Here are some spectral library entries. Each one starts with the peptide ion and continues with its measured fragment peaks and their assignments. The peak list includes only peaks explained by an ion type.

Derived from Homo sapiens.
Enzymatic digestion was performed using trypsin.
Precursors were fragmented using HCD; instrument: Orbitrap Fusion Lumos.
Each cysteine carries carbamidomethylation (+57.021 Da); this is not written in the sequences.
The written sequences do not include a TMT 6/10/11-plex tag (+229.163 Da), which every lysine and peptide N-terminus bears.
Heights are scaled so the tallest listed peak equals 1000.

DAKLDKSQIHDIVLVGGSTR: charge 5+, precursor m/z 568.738
110.071  237 imm. H
158.092  30 y1-NH3
175.119  70 y1
230.170  80 intact tag
366.178  34 int. IHD
420.221  85 y4
453.626  28 b6³⁺
460.216  36 y5-NH3
477.242  672 y5
482.638  88 b7³⁺
501.309  103 b5²⁺
525.323  479 b8³⁺
559.283  30 y6-NH3
563.017  607 b9³⁺
576.311  469 y6
608.704  95 b10³⁺
647.046  1000 b11³⁺
684.740  237 b12³⁺
689.393  466 y7
717.764  125 b13³⁺
787.480  44 b8²⁺
788.463  217 y8
Certainty: secure, 99%

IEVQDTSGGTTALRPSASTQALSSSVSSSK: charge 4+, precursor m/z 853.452
175.072  65 int. SS
230.170  403 intact tag
343.163  58 int. VQD
343.253  119 b1
376.275  254 y1
463.308  255 y2
472.297  107 b2
550.341  332 y3
571.367  99 b3
637.372  1000 y4
736.437  258 y5
814.452  207 b5
823.466  223 y6
829.950  336 b14²⁺
910.498  224 y7
915.499  108 b6
957.512  61 b17²⁺
992.520  103 b18-NH3²⁺
997.531  293 y8
1043.042  172 b19-NH3²⁺
1051.562  102 b19²⁺
1115.582  251 b20²⁺
1116.082  471 b20²⁺ isotope
1137.606  121 precursor³⁺
1151.089  245 b21²⁺
1151.600  417 b21²⁺ isotope
Certainty: secure, 99%

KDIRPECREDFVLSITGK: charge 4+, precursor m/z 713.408
120.080  74 imm. F
185.164  42 int. VL-CO
213.159  31 int. VL
230.169  300 intact tag
270.190  53 int. IR
351.729  74 b2²⁺
376.275  154 y1
433.295  198 y2
534.342  402 y3
586.647  424 b10³⁺
587.428  84 b1
599.367  43 b6²⁺
647.424  85 y4
668.692  38 b12³⁺
702.450  1000 b2
706.388  44 b13³⁺
709.149  118 precursor-NH3⁴⁺
709.400  92 precursor-NH3⁴⁺ isotope
717.055  884 y16³⁺
734.456  186 y5
827.434  35 y12²⁺
847.537  119 y6
870.956  79 b10-NH3²⁺
871.455  115 b10-NH3²⁺ isotope
940.482  186 y14²⁺
944.488  54 b11-NH3²⁺
944.990  69 b11-NH3²⁺ isotope
994.025  67 b12-NH3²⁺
1093.669  161 y8
Certainty: secure, 99%

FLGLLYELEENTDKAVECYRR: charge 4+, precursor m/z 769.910
120.081  105 imm. F
136.076  770 imm. Y
175.119  353 y1
230.171  365 intact tag
265.119  53 int. YE-CO
293.114  126 int. YE
327.662  81 y4²⁺
377.240  141 b1
437.579  193 y8³⁺
490.323  130 b2
547.346  516 b3
590.629  60 y12³⁺
590.966  95 y12³⁺ isotope
632.435  134 a4
647.355  71 y8-NH3²⁺
647.859  75 y8-NH3²⁺ isotope
655.865  241 y8²⁺
660.429  1000 b4
763.906  94 y10²⁺
765.660  129 precursor-NH3⁴⁺
765.909  238 precursor-NH3⁴⁺ isotope
766.160  162 precursor-NH3⁴⁺ 2nd isotope
773.513  921 b5
820.922  114 y11²⁺
876.436  48 y12-H2O²⁺
876.936  124 y12-NH3²⁺
877.437  149 y12-NH3²⁺ isotope
885.447  159 y12²⁺
885.946  213 y12²⁺ isotope
936.577  190 b6
940.958  51 y13-H2O²⁺
941.460  174 y13-NH3²⁺
949.967  194 y13²⁺
950.471  419 y13²⁺ isotope
997.998  156 y14-NH3²⁺
1006.510  195 y14²⁺
1007.011  333 y14²⁺ isotope
1062.527  184 y15-NH3²⁺
1065.617  342 b7
1071.033  108 y15²⁺
1071.527  233 y15²⁺ isotope
1144.051  56 y16-NH3²⁺
1152.566  82 y16²⁺
Certainty: secure, 99%